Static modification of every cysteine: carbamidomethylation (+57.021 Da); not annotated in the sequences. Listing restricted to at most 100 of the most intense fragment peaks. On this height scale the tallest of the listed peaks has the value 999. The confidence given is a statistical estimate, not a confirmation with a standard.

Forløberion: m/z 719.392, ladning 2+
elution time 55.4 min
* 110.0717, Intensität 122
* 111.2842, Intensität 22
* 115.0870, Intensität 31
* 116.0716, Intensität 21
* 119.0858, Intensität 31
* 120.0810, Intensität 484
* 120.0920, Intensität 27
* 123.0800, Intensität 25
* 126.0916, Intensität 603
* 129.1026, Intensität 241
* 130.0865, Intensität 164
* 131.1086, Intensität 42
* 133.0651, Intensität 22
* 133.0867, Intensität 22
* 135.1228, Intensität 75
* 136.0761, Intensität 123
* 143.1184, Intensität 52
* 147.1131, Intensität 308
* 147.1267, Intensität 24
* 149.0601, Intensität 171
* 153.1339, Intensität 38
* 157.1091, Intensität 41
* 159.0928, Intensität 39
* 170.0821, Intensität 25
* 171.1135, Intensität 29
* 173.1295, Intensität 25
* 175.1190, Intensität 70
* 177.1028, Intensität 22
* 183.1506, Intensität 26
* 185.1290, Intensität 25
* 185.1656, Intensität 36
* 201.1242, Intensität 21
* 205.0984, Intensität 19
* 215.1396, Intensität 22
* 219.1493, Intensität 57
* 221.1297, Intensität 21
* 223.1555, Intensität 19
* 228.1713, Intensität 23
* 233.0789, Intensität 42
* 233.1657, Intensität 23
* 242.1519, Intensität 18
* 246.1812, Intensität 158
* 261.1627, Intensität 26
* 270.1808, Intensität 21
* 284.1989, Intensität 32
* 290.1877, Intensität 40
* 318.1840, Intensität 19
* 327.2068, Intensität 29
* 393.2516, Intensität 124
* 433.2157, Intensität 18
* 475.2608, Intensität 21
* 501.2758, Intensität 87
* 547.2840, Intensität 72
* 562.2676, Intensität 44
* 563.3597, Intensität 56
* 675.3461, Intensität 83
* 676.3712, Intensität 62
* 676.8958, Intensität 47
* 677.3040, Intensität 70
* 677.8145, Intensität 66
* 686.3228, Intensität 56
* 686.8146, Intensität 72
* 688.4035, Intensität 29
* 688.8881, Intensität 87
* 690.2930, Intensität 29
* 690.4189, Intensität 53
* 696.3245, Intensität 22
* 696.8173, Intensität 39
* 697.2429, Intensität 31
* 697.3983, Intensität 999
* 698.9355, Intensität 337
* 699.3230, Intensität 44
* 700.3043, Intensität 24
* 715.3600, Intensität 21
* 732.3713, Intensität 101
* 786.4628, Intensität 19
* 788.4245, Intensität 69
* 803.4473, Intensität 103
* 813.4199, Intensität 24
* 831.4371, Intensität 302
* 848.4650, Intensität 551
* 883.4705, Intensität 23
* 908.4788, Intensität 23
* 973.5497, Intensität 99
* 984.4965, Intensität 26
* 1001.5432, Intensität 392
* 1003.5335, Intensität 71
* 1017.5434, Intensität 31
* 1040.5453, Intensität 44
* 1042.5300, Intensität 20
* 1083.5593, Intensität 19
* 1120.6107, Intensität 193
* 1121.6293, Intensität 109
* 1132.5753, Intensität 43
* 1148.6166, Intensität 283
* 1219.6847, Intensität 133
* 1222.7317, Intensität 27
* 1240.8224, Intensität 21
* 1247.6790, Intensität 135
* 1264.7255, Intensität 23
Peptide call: RFEELGVK[Malonyl]FVK (0.99)
PTMs: malonylation on K8 | Molecular formula: C67H104N16O19 | Matched intensity: 24% | Bonds covered: 8 of 10 | Protein: Lactoylglutathione lyase (Glo1, Q9CPU0) | Taxon: Mus musculus
Explained peaks: 120.0810 immonium F, 129.1026 y(1)-H2O, 130.0865 y(1)-NH3, 147.1131 y(1), 228.1713 y(2)-H2O, 246.1812 y(2), 393.2516 y(3), 433.2157 b(3), 562.2676 b(4), 675.3461 b(5), 732.3713 b(6), 803.4473 a(7), 813.4199 b(7)-H2O, 831.4371 b(7)

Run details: The biological source of the sample is Mus musculus. Sample conditions: material: liver; genotype: Acsf3 knockdown (sh-Acsf3); time: 21 hour; extract: anti-malonyl-lysine antibody enrichment; spike-in: heavy SILAC liver reference mix. The proteins had been digested by trypsin. Fragmentation by HCD; spectra measured on Orbitrap Exploris 480.